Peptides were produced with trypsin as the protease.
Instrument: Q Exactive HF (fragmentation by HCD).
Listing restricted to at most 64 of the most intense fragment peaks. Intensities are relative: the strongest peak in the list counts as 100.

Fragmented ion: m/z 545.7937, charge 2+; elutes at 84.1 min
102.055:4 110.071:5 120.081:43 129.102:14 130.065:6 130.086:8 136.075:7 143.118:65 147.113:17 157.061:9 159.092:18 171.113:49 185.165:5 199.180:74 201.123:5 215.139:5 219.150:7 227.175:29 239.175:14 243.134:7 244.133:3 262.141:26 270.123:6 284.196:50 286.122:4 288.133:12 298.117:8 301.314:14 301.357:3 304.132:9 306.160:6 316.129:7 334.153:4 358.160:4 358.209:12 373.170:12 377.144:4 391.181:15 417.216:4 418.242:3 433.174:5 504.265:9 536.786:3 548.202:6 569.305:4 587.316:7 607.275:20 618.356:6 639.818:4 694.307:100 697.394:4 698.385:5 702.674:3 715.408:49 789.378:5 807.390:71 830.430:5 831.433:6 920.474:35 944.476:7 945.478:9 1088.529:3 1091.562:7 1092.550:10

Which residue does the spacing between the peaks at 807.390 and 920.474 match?
Measured gap 113.084 versus residue mass 113.084: a match to leucine or isoleucine (L/I).

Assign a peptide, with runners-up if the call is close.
{"GLLLSCIEDK": "99%"}

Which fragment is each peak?
y1 (147.113), y2 (262.141), y3 (391.181), y4 (504.265), y5 (607.275), y6 (694.307), y7 (807.390), y8 (920.474), b2 (171.113), b3 (284.196), b6 (587.316), b9 (944.476), y1-H2O (129.102), y1-NH3 (130.086), y3-H2O (373.170), y7-H2O (789.378), b6-H2O (569.305), a2 (143.118), prec-H2O++ (536.786), internal LL-CO (199.180), internal LS (201.123), internal IE-CO (215.139), internal LL (227.175), internal IE (243.134), internal LSC-H2O (286.122), internal LSC (304.132), internal IED (358.160), internal LLSC (417.216), internal SCIE (433.174), immonium E (102.055)

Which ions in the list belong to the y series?
y1, y2, y3, y4, y5, y6, y7 and y8.

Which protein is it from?
2-oxoisovalerate dehydrogenase subunit beta, mitochondrial (Bckdhb, Q6P3A8), residues 221 to 230.

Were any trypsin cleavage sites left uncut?
None.

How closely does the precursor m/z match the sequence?
Against the calculated m/z of 545.7943, the error is -1.1 ppm.